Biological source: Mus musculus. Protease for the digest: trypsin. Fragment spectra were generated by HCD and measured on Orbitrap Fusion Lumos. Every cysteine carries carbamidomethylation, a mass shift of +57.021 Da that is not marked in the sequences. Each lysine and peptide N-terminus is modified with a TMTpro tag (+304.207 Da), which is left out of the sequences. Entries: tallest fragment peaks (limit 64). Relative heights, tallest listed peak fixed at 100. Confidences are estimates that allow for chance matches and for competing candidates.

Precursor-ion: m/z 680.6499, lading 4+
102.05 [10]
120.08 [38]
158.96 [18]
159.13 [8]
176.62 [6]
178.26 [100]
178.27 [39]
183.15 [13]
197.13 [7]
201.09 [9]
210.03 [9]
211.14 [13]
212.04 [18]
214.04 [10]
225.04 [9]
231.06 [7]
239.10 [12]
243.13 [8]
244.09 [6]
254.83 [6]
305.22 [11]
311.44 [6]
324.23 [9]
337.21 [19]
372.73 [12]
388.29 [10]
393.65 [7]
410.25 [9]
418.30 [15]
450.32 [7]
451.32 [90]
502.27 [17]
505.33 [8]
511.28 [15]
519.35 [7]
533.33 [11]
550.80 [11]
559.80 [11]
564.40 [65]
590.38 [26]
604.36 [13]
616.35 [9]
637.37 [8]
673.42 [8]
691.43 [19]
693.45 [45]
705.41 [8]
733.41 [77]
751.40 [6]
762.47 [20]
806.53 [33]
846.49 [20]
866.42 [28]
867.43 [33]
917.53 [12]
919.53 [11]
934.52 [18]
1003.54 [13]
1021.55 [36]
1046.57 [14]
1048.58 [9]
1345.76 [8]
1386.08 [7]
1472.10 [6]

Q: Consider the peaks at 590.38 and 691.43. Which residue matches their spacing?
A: Spacing 101.05 -> threonine (T), residue mass 101.05.

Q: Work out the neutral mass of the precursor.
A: By the relation M = (m/z − 1.00728) × 4, M is 2718.570 Da.

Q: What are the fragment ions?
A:
- immonium E, 102.05
- AGD internal, 244.09
- cleaved tag, 305.22
- PLL internal, 324.23
- b1, 418.30
- y1, 451.32
- b2, 519.35
- y2, 564.40
- b3, 590.38
- b4-H2O, 673.42
- b4, 691.43
- y3, 693.45
- b5, 762.47
- y4, 806.53
- b7, 934.52
- b8-H2O, 1003.54
- b8, 1021.55

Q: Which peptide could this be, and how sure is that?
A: LTATAGDSPLLIGADNVLELK
Match probability: 99%
Lower-ranked matches: none

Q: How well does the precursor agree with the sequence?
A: The theoretical value, m/z 680.6489, yields a relative error of +1.5 ppm.

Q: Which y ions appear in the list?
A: y1, y2, y3 and y4.